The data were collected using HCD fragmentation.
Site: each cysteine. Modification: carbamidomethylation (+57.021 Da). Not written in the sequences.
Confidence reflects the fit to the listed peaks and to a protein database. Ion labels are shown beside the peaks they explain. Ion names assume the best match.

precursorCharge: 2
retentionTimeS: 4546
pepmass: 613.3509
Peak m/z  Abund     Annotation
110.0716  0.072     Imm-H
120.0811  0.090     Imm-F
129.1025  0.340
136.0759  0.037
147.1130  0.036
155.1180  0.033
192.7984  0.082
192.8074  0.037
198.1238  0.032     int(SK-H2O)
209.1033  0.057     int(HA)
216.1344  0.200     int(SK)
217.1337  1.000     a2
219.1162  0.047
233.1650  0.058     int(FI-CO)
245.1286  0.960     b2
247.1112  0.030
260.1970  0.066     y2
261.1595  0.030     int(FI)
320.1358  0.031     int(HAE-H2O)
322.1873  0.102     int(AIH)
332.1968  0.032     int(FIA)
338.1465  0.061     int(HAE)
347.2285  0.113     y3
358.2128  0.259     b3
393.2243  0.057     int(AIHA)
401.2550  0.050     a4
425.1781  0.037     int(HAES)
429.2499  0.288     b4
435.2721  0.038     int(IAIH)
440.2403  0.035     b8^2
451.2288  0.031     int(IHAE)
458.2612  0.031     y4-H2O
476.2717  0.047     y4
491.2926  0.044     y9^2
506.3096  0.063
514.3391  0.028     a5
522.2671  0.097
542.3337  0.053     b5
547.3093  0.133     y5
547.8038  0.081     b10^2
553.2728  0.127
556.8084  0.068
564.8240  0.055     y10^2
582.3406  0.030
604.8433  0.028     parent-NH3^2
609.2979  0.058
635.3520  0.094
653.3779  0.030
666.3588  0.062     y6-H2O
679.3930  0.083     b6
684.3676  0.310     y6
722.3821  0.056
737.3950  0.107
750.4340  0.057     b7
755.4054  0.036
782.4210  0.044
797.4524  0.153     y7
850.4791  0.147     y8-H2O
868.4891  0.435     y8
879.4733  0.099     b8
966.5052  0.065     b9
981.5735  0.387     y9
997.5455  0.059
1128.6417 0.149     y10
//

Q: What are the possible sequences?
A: PFIAIHAESKL - very high, 99%

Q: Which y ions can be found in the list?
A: y2, y3, y4, y5, y6, y7, y8, y9 and y10.